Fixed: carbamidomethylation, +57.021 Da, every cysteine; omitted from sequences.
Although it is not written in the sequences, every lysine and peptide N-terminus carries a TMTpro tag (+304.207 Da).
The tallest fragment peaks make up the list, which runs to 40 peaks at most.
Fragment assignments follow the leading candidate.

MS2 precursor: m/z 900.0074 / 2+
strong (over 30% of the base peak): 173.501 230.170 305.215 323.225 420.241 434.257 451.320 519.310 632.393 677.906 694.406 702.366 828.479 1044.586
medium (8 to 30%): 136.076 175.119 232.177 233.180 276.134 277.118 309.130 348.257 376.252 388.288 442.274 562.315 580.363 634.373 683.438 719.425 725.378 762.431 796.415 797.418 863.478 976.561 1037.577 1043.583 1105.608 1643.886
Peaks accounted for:
451.320,y_1
580.363,y_2
694.406,y_3
1037.577,y_6
434.257,b_1
634.373,b_3
762.431,b_4
863.478,b_5
976.561,b_6
1105.608,b_7
305.215,cleaved tag
Possible peptides:
- ELSQTLENEK (99%)
Formula: C65[13C]14H133N15[15N]4O27; Error: +1.8 ppm; Bond coverage: 8 of 9; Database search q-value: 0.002; Protein: Golgin B1 (Golgb1, G3V6A8); Species: Rattus norvegicus; Neutral mass: 1798.000 Da; Order not shown by the fragments: L2-S3
Probable co-eluting peptide: GAEYAPLEEGHGHPLSLGNTSVR/3 at m/z 899.13, with y_1 175.119, b_3 562.315, b_4 725.378, b_5 796.415, y_10 1043.583

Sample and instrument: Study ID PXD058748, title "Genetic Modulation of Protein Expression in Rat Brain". Sample organism: Rattus norvegicus. The peptides come from proteins digested with trypsin. Acquisition details: instrument Orbitrap Fusion, fragmentation HCD.